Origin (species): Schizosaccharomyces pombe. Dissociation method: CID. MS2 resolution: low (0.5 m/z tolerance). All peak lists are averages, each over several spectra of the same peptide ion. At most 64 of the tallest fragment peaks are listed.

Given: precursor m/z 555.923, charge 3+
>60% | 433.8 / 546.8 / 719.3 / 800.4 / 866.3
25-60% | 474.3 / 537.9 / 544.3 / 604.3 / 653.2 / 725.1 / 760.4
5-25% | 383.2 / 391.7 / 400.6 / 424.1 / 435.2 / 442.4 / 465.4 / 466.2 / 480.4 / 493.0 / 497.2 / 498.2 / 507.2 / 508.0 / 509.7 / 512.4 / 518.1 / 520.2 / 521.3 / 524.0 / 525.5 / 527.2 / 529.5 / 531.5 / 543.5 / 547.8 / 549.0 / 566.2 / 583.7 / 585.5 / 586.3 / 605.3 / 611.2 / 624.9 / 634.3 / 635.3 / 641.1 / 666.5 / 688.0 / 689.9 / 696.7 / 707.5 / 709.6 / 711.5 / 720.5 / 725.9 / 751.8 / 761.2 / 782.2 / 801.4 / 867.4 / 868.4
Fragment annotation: 800.4 is b7, 433.8 is y7^2+, 866.3 is y7, 719.3 is y6, 725.1 is b12^2+, 760.4 is b13^2+, 474.3 is b8^2+, 604.3 is y5, 653.2 is b6, 507.2 is y8^2+, 867.4 is y7 M+1, 566.2 is b5, 801.4 is b7 M+1, 624.9 is b10^2+, 605.3 is y5 M+1
Suggested sequence: HELGESFFDWEAAK [99%]
PTMs: none; Intensity explained: 40%; Bonds covered: 8 of 13